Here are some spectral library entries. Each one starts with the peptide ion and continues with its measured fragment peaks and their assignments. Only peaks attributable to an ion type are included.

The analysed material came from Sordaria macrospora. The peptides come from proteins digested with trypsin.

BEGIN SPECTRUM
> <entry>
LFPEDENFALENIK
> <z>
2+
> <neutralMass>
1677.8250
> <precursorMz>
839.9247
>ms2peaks
(120.08 | 69) <F immonium>; (130.09 | 21) <y1-NH3>; (147.11 | 34) <y1>
(233.16 | 100) <a2>; (342.13 | 51) <internal PED>; (374.24 | 36) <y3>
(471.17 | 27) <internal PEDE>; (503.28 | 42) <y4>; (616.36 | 40) <y5>
(687.41 | 65) <y6>; (709.85 | 50) <y12(2+)>; (834.46 | 36) <y7>
(948.50 | 44) <y8>; (1046.45 | 23) <b9-NH3>; (1175.56 | 35) <y10-NH3>
(1192.59 | 37) <y10>; (1321.63 | 32) <y11>; (1322.63 | 46) <y11 13C>
(1401.66 | 26) <y12-NH3>; (1418.66 | 22) <y12>
END SPECTRUM
Confidence in the match: highly likely

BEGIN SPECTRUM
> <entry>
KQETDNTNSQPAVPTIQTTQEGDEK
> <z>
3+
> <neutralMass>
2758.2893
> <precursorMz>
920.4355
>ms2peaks
(199.11 | 3) <internal PT>; (216.10 | 2) <internal NT>; (268.17 | 5) <internal PAV>
(276.16 | 2) <y2>; (440.25 | 2) <internal PTIQ>; (577.24 | 2) <y5>
(602.28 | 2) <b5>; (705.30 | 2) <y6>; (716.31 | 2) <b6>
(806.35 | 5) <y7>; (817.37 | 3) <b7>; (907.40 | 9) <y8>
(931.41 | 3) <b8>; (1000.43 | 5) <b9-H2O>; (1001.40 | 2) <b9-NH3>
(1018.44 | 12) <b9>; (1035.46 | 13) <y9>; (1128.50 | 6) <b10-H2O>
(1129.49 | 8) <b10-NH3>; (1146.50 | 24) <b10>; (1148.54 | 8) <y10>
(1226.53 | 2) <b11-NH3>; (1243.56 | 4) <b11>; (1249.58 | 5) <y11>
(1297.58 | 4) <b12-NH3>; (1314.58 | 8) <b12>; (1328.62 | 9) <y12-H2O>
(1346.64 | 100) <y12>; (1396.64 | 2) <b13-NH3>; (1413.66 | 16) <b13>
(1445.71 | 6) <y13>; (1613.81 | 3) <y15>; (1614.80 | 4) <y15 13C>
END SPECTRUM
Confidence in the match: almost certain

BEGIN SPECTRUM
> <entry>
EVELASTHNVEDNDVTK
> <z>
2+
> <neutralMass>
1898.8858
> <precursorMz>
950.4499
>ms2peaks
(147.11 | 29) <y1>; (201.12 | 46) <a2>; (211.11 | 30) <b2-H2O>
(229.12 | 35) <b2>; (230.15 | 19) <y2-H2O>; (248.16 | 100) <y2>
(340.15 | 37) <b3-H2O>; (347.23 | 36) <y3>; (358.16 | 78) <b3>
(453.23 | 28) <b4-H2O>; (471.24 | 24) <b4>; (542.28 | 20) <b5>
(576.30 | 58) <y5>; (691.33 | 30) <y6>; (820.37 | 43) <y7>
(919.44 | 31) <y8>; (981.47 | 28) <b9>; (1033.48 | 70) <y9>
(1080.53 | 24) <b10>; (1170.54 | 80) <y10>; (1271.58 | 37) <y11>
(1306.58 | 17) <b12-H2O>; (1324.60 | 25) <b12>; (1358.62 | 79) <y12>
(1429.65 | 48) <y13>; (1430.66 | 54) <y13 13C>
END SPECTRUM
Confidence in the match: almost certain

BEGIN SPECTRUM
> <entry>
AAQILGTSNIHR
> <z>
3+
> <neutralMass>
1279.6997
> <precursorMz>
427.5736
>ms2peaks
(101.07 | 43) <Q immonium>; (110.07 | 5) <H immonium>; (115.09 | 40) <a2>
(131.08 | 4) <internal GT-CO>; (143.08 | 30) <b2>; (159.08 | 4) <internal GT>
(171.11 | 5) <internal LG>; (175.12 | 28) <y1>; (199.18 | 24) <internal IL-CO>
(200.10 | 14) <internal AQ>; (214.15 | 18) <internal QI-CO>; (227.18 | 8) <internal IL>
(242.15 | 7) <internal QI>; (271.14 | 24) <b3>; (312.18 | 27) <y2>
(313.67 | 8) <y5(2+)>; (364.20 | 9) <y6(2+)>; (383.70 | 11) <y7-H2O(2+)>
(384.22 | 4) <b4>; (392.71 | 20) <y7(2+)>; (425.26 | 13) <y3>
(539.31 | 16) <y4>; (626.34 | 36) <y5>; (727.38 | 13) <y6>
(766.39 | 9) <y7-H2O>; (767.38 | 4) <y7-NH3>; (784.40 | 100) <y7>
(897.49 | 62) <y8>; (1120.62 | 17) <y10-H2O>
END SPECTRUM
Confidence in the match: almost certain